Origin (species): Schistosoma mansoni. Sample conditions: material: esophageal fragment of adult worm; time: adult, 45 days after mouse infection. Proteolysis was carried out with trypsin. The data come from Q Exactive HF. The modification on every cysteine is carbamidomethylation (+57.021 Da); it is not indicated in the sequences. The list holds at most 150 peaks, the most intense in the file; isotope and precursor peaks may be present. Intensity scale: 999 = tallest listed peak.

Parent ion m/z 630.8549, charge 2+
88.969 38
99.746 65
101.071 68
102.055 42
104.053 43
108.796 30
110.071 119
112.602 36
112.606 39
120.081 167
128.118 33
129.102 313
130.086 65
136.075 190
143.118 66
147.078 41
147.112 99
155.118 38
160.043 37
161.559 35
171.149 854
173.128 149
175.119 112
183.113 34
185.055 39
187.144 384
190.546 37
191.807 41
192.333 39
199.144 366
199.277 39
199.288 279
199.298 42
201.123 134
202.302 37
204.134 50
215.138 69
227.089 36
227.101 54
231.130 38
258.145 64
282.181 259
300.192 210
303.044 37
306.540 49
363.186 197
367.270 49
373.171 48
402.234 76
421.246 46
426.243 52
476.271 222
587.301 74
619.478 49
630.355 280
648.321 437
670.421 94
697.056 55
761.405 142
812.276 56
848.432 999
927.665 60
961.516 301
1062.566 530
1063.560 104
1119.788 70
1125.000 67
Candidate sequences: {"VVTLSLGDLSEK": "secure"}
Formula: C55H97N13O20
Bond coverage: 9 of 11
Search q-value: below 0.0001
Protein: Small ribosomal subunit protein eS1 (G4M051)
Location: 66-77
Protein's organism: Schistosoma mansoni
Observed mass: 1259.695 Da
Fragment annotation:
mz,ion
102.06,immonium E
129.10,y1-H2O+
130.09,y1-NH3+
147.11,y1+
171.15,a2+
173.13,internal VT-CO
183.11,internal VT-H2O
187.14,internal TL-CO
199.14,b2+
201.12,internal VT
215.14,internal TL
258.15,y2-H2O+
282.18,b3-H2O+
300.19,b3+
363.19,y3+
373.17,internal SLGD
476.27,y4+
648.32,y6+
670.42,b7+
761.41,y7+
848.43,y8+
961.52,y9+
1062.57,y10+